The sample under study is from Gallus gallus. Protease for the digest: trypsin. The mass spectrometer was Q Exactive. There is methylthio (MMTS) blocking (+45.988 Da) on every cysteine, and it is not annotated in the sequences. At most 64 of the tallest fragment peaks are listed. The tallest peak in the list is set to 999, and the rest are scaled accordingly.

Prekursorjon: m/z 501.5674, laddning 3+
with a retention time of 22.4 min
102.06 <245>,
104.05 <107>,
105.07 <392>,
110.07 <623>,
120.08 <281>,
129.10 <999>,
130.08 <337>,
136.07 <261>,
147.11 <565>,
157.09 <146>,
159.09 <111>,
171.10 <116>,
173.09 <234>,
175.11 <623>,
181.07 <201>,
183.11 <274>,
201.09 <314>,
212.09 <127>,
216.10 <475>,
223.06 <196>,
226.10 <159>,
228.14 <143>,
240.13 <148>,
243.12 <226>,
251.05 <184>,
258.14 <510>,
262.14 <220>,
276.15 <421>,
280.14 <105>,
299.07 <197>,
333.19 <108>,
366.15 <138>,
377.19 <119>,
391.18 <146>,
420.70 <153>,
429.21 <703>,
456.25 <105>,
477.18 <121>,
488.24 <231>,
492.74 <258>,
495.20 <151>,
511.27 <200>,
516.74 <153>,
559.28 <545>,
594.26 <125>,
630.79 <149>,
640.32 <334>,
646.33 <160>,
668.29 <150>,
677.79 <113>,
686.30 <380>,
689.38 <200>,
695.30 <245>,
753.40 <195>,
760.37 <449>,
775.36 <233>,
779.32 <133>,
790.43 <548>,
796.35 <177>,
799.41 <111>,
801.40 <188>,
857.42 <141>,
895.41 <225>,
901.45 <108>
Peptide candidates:
1. IENNHVQNYDEK 99%
Calculated monoisotopic mass: 1501.6797 Da
Precursor error: +0.4 ppm
Bonds covered: 9 of 11
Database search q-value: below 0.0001
From protein: Eukaryotic translation initiation factor 4E binding protein 1 (EIF4EBP1, A0A8V0ZBV4)
Position in protein: 92-103
Organism: Gallus gallus
Neutral mass: 1501.680 Da
Residues whose order the peaks leave open: N8-Y9
Annotated peaks: 102.06: imm(E), 110.07: imm(H), 136.07: imm(Y), 147.11: y1, 258.14: y2-H2O, 276.15: y2, 366.15: internal NNH, 391.18: y3, 516.74: y8++, 630.79: y10++, 668.29: y5, 686.30: y11-H2O++, 695.30: y11++, 779.32: y6-NH3, 796.35: y6, 895.41: y7